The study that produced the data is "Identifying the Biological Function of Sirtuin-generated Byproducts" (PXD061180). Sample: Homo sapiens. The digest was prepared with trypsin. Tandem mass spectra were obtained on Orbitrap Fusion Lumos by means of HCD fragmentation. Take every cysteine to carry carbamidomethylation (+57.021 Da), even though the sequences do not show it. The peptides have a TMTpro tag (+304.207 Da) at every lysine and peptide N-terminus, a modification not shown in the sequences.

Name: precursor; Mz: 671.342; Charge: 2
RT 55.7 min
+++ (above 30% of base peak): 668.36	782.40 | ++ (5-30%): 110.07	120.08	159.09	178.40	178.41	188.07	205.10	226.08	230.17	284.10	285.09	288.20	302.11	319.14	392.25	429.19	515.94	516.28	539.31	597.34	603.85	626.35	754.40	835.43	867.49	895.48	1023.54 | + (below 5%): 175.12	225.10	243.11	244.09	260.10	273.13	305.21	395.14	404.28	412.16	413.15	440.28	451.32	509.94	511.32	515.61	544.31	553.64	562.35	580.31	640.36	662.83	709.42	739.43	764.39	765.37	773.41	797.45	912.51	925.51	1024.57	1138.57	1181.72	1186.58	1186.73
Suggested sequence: SFENIQNW [99%]
Modified residues: only the fixed ones
Monoisotopic mass: 1340.6686 Da
Bonds covered: 7 of 7
Protein: Ras-related protein Rab-13 (RAB13, P51153)
Residues: 95-102
Organism: Homo sapiens
Precursor neutral mass: 1340.669 Da
Peptide ends: one end was not made by the enzyme
Residues whose order the peaks leave open: none
What each peak is:
y(1) +W: 205.10
y(2) +N: 319.14
b(1) +S: 392.25
b(2) +F: 539.31
b(3) +E: 668.36
b(4) +N: 782.40
b(5) +I: 895.48
b(6) +Q: 1023.54
y(2)-NH3: 302.11
y(3)-H2O: 429.19
b(4)-H2O: 764.39
b(4)-NH3: 765.37
a(2): 511.32
a(3): 640.36
a(4): 754.40
a(5): 867.49
prec-NH3++: 662.83
EN-H2O internal: 226.08
QN internal: 243.11
EN internal: 244.09
Imm-F: 120.08
Imm-W: 159.09
tag ion: 305.21